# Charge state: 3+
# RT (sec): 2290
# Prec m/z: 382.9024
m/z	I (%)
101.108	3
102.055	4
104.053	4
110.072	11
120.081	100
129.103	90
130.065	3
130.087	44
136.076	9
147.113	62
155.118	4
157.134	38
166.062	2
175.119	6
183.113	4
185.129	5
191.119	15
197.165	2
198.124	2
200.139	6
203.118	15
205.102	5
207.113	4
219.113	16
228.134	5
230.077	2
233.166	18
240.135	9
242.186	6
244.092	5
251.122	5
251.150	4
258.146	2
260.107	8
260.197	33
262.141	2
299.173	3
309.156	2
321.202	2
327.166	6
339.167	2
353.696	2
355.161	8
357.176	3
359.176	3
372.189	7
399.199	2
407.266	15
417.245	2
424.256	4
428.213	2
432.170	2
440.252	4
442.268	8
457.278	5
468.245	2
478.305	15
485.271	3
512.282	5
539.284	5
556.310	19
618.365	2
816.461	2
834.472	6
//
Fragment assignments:
- 147.11: y1 +K
- 260.20: y2 +I
- 407.27: y3 +F
- 478.31: y4 +A
- 834.47: y7 +ENI
- 185.13: b2 +AI
- 442.27: b4 +KE
- 556.31: b5 +N
- 129.10: y1-H2O
- 130.09: y1-NH3
- 242.19: y2-H2O
- 816.46: y7-H2O
- 424.26: b4-H2O
- 539.28: b5-NH3
- 157.13: a2
- 191.12: int(AF-CO)
- 200.14: int(NI-CO)
- 219.11: int(AF)
- 228.13: int(NI)
- 240.14: int(KE-H2O)
- 244.09: int(EN)
- 258.15: int(KE)
- 299.17: int(NIA)
- 339.17: int(ENI-H2O)
- 357.18: int(ENI)
- 372.19: int(KEN)
- 428.21: int(ENIA)
- 485.27: int(IKEN)
- 101.11: imm. K
- 102.06: imm. E
- 120.08: imm. F
Best match: AIKENIAFIK
Reliability: high
Competing matches: none
Mods: none; Formula: C54H91N13O14; Intensity explained: 77%; Bonds covered: 8 of 9; Protein match: Aminohydrolase SsnA (ssnA, A0A0B7GW06); Position in protein: 169-178; Residues the ladder does not order: A1-I2

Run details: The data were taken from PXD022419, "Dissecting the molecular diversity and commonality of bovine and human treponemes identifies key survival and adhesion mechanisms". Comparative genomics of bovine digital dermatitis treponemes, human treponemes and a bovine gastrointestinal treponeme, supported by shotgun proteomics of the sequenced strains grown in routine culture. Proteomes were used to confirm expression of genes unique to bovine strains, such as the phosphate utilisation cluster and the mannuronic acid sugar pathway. The sample: material: cell pellet. Enzyme: trypsin. Instrument used: Q Exactive.